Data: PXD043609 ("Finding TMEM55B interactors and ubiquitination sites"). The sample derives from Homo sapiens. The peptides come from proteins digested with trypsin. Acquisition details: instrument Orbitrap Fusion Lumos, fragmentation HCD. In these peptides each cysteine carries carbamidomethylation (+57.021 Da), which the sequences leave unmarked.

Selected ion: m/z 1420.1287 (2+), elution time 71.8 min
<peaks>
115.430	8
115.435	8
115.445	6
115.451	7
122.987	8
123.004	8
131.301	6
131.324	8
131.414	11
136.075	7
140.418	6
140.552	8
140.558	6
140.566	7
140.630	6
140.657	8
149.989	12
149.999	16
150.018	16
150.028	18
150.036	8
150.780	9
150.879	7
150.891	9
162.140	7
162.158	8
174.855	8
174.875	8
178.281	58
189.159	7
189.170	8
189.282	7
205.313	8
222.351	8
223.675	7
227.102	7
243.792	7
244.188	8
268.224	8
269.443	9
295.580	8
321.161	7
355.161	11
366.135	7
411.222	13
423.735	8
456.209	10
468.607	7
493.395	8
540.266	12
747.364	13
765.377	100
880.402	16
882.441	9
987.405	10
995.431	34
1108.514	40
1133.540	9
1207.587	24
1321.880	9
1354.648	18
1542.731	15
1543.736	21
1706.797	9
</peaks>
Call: SVYDGPEQEEYSTFVIDDPQETYK, probability 90%
Calculated monoisotopic mass: 2838.2396 Da | Mass error: +1.2 ppm | Intensity explained: 43% | Cleavages seen: 9 of 23 | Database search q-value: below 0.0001 | From protein: Ras GTPase-activating protein 3 (RASA3, Q14644) | Position in protein: 755-778 | Organism: Homo sapiens | Observed mass: 2838.243 Da
Peak identities: 411.222 y3, 540.266 y4, 765.377 y6, 880.402 y7, 995.431 y8, 1108.514 y9, 1207.587 y10, 1354.648 y11, 1542.731 y13, 747.364 y6-H2O, 987.405 b9-H2O, 355.161 internal PEQ, 456.209 internal PQET, 136.075 imm Y, 1543.736 y13 iso1